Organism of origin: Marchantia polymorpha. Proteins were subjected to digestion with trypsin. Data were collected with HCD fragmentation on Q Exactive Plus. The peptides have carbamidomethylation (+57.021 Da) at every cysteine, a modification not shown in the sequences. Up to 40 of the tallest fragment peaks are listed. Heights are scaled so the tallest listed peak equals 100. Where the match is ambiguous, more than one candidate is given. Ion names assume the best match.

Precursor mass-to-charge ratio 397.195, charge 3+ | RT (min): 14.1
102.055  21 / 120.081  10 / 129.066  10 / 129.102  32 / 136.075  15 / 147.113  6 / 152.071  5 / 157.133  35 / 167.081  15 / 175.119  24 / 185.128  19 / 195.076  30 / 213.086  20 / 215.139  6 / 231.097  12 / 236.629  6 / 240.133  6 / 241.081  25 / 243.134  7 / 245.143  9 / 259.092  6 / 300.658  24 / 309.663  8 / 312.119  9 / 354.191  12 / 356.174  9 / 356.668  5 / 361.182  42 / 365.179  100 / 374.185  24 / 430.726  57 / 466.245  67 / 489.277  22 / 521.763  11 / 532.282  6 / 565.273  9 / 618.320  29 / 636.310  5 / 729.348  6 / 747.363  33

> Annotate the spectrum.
[(102.06, "a1"), (157.13, "internal-AL-28"), (175.12, "y1"), (185.13, "internal-AL"), (215.14, "internal-LE-28"), (231.10, "a2"), (236.63, "y4-17^2"), (241.08, "b2-18"), (243.13, "internal-LE"), (245.14, "y4^2"), (259.09, "b2"), (300.66, "y5-18^2"), (309.66, "y5^2"), (312.12, "b3-18"), (361.18, "y3"), (365.18, "y6-18^2"), (374.19, "y6^2"), (430.73, "y7^2"), (466.25, "y8^2"), (489.28, "y4"), (521.76, "y9-18^2"), (618.32, "y5"), (729.35, "y6-18"), (747.36, "y6")]

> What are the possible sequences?
EEALEEKGER
Reliability: very high, 99%

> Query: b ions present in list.
b2.

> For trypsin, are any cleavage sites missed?
It contains 1, located after K7.

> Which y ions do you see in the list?
y1, y3, y4, y5, y6, y7 and y8.